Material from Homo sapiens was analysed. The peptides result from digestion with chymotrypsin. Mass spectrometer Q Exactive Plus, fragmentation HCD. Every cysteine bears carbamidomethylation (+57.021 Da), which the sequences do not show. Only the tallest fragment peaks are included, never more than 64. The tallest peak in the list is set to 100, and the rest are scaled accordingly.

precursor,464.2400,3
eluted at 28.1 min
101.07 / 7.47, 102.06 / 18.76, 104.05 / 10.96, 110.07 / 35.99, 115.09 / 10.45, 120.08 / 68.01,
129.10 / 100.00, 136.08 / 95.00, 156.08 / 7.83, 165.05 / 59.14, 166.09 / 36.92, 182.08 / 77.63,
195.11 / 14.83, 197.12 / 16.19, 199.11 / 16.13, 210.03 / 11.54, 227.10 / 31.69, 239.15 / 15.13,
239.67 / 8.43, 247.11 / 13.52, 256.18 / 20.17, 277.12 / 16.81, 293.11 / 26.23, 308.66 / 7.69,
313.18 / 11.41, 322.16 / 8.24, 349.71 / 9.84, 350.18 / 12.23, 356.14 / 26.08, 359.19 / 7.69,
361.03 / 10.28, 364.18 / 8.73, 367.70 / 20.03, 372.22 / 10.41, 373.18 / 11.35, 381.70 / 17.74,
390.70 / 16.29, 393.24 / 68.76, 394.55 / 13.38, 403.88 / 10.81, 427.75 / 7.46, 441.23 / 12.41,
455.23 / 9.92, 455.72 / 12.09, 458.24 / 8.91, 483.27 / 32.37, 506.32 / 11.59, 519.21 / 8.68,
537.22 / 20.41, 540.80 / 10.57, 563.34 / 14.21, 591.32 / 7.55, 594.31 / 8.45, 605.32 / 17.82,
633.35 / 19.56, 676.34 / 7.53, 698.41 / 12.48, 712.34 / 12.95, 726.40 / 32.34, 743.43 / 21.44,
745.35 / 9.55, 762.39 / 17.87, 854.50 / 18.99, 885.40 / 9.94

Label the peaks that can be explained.
ion	m/z
y1	182.08
y4	537.22
y7	885.40
b2	256.18
b3	393.24
b3++	197.12
b4	506.32
b5	563.34
b6	726.40
b7	854.50
b7++	427.75
b9++	540.80
b10++	605.32
y2-H2O	293.11
y4-H2O	519.21
b2-NH3	239.15
b2-NH3++	120.08
a6	698.41
parent-H2O+++	458.24
int(PE-CO)	199.11
int(PE)	227.10
int(PEE)	356.14
imm(E)	102.06
imm(H)	110.07
imm(Y)	136.08

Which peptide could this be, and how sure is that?
VRHLGYKPEEY
Match confidence: very strong